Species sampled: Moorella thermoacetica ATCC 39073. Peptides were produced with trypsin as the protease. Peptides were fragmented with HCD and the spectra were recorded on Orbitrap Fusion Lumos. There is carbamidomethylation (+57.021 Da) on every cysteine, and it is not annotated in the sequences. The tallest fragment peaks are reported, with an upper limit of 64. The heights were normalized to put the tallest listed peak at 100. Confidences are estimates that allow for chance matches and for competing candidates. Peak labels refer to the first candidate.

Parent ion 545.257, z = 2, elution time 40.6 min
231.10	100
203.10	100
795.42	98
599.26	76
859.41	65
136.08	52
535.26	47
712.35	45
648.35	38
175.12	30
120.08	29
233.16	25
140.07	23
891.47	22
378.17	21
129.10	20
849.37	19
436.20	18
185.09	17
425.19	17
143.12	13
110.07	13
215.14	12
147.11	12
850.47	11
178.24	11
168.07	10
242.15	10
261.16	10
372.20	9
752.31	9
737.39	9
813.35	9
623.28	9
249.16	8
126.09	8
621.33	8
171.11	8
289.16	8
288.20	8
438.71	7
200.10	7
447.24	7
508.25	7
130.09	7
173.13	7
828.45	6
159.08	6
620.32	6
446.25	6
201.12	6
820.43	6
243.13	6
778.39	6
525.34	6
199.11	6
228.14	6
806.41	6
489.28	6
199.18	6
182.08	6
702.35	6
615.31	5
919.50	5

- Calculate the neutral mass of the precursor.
  1088.499 Da, which is the difference m/z − 1.00728 multiplied by 2.

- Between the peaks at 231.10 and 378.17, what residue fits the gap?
  Gap of 147.07 observed, consistent with residue mass 147.07 for phenylalanine (F).

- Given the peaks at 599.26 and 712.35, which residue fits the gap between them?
  The distance between the peaks is 113.09, which fits the residue mass of leucine or isoleucine (L/I), 113.08.

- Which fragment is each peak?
  b2 = 231.10, a2 = 203.10, y6-CH4SO = 795.42, y4 = 599.26, y6 = 859.41, immonium Y = 136.08, y4-CH4SO = 535.26, y5 = 712.35, y5-CH4SO = 648.35, y1 = 175.12, immonium F = 120.08, int. FL-CO = 233.16, b3 = 378.17, y3 = 436.20, int. FL = 261.16, y3-CH4SO = 372.20, y2 = 289.16

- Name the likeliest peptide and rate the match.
  - TEFLYM(ox)NR	firm, 99%

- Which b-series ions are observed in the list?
  b2 and b3.

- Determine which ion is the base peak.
  The annotation at m/z 231.10 is b2, which stands for the first 2 residues (TE), charge 1+.

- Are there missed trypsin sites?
  Missed cleavages: none.

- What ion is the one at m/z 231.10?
  What appears at m/z 231.10 is b2, namely the first 2 residues (TE), charge 1+.